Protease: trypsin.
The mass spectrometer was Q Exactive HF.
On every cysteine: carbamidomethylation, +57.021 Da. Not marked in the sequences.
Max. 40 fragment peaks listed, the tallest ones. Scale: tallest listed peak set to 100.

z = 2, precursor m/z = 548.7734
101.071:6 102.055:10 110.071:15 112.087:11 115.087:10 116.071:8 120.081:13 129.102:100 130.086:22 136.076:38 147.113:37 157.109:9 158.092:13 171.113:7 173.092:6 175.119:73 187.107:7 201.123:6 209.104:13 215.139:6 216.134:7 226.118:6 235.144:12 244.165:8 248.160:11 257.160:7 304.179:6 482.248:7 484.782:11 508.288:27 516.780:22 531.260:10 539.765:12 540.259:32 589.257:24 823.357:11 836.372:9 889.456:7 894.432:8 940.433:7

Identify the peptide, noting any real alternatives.
RTESDYAVR
Match confidence: very high, 98%

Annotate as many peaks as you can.
imm(E): 102.055
imm(R-NH3): 112.087
imm(Y): 136.076
y(1)-H2O: 157.109
y(1)-NH3: 158.092
y(1): 175.119
y(2)-NH3: 257.160
y(4): 508.288
p-H2O^2: 539.765
p-NH3^2: 540.259
b(5): 589.257
b(7): 823.357
y(8): 940.433

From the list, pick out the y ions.
y1, y4 and y8.